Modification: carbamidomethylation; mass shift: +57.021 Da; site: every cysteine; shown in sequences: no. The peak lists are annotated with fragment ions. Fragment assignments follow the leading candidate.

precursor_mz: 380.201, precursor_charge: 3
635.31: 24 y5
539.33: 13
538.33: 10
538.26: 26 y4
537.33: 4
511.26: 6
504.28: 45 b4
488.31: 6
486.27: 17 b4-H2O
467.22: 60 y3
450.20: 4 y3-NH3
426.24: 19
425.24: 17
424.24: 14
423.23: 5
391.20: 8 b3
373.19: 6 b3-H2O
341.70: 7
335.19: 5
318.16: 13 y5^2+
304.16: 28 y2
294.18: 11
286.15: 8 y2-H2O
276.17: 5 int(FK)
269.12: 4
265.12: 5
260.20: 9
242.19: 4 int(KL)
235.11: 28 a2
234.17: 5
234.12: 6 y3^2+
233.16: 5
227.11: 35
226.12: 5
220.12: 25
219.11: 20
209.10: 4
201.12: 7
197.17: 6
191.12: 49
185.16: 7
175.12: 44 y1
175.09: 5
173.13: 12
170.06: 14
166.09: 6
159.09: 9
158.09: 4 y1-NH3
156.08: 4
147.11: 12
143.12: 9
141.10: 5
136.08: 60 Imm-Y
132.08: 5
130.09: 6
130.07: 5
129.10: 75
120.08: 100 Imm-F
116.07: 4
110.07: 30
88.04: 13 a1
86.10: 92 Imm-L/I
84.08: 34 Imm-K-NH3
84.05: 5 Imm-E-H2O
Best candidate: DFKLPAYER
How sure: 99%
Chemical formula: C53H79N13O15
Theoretical neutral mass: 1137.5819 Da
Bond coverage: 6 of 8
Measured neutral mass: 1137.581 Da

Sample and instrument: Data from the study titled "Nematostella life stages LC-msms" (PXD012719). Source species: Nematostella vectensis. Digestion was done with trypsin. The mass spectrometer used was Q Exactive, with HCD as the fragmentation method.